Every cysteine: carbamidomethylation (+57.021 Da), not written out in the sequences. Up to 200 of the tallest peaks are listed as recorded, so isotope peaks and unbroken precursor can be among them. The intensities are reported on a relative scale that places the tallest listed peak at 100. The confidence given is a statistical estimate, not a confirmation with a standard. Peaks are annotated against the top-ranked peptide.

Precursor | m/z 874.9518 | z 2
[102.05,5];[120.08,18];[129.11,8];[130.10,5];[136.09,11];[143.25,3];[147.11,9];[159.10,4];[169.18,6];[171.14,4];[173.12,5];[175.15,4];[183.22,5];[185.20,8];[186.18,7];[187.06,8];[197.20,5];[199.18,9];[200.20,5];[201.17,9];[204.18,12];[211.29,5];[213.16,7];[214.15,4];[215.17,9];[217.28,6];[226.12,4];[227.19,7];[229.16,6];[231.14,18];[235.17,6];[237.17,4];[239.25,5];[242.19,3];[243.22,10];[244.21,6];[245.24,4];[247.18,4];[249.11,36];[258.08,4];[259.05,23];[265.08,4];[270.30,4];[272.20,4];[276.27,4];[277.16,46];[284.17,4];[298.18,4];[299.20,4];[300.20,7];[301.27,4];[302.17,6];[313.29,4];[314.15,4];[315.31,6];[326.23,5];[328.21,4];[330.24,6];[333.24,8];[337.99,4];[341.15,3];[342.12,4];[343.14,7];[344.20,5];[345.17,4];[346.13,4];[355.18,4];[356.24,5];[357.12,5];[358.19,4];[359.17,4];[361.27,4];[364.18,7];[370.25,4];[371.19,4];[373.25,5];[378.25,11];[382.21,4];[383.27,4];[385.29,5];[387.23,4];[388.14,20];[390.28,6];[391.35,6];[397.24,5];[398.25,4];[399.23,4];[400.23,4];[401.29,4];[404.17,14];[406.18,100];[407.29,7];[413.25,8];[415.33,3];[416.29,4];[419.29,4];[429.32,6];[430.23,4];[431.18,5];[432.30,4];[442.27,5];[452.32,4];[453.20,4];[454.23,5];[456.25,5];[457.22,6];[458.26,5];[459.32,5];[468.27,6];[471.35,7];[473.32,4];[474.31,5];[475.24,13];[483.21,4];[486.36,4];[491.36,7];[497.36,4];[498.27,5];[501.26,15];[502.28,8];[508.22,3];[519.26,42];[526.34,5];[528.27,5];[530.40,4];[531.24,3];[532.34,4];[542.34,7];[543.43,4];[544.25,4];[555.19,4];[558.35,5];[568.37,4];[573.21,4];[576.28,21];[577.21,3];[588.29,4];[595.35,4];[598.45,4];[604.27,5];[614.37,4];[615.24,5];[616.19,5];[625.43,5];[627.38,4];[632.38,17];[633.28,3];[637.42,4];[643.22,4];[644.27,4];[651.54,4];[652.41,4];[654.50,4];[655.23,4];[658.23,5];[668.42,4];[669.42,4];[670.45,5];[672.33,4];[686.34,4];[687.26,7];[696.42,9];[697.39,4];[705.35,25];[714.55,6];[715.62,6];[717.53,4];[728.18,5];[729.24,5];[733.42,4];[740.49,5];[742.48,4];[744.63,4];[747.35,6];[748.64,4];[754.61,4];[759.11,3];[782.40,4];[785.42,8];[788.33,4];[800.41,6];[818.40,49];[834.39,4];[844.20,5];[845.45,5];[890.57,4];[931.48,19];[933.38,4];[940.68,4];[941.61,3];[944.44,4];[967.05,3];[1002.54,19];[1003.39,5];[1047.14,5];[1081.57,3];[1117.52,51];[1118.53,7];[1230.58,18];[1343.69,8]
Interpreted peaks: {"147.11": "y(1) +K", "204.18": "y(2) +G", "333.24": "y(3) +E", "404.17": "y(4) +A", "475.24": "y(5) +A", "576.28": "y(6) +T", "705.35": "y(7) +E", "1002.54": "y(10) +AIL", "1117.52": "y(11) +D", "1230.58": "y(12) +I", "1343.69": "y(13) +L", "277.16": "b(2) +[+42.0106]-SF", "406.18": "b(3) +E", "519.26": "b(4) +L", "632.38": "b(5) +I", "747.35": "b(6) +D", "129.11": "y(1)-H2O", "187.06": "y(2)-NH3", "387.23": "y(4)-NH3", "259.05": "b(2)-H2O", "388.14": "b(3)-H2O", "501.26": "b(4)-H2O", "614.37": "b(5)-H2O", "102.05": "a(1)", "249.11": "a(2)", "378.25": "a(3)", "818.40": "y(8) or b(7)", "931.48": "y(9) or b(8)", "120.08": "imm. F", "407.29": "b(3) M+1", "577.21": "y(6) M+1", "633.28": "b(5) M+1", "1003.39": "y(10) M+1", "1118.53": "y(11) M+1"}
Potential peptides:
1. [+42.0106]-SFELIDAILETAAEGK 0.75
2. other 0.25

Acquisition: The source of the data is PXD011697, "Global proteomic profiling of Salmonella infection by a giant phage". Sample from Salmonella phage SPN3US. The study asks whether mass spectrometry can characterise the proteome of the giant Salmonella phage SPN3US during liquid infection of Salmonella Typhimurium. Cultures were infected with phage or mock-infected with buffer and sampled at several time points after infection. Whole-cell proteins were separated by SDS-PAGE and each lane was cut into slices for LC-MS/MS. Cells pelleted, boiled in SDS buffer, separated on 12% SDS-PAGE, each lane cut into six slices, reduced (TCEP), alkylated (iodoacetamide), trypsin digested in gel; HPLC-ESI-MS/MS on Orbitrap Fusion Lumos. Proteins were proteolysed with trypsin. Analysis was carried out on Orbitrap Fusion Lumos. MS2 resolution: low (0.5 m/z tolerance).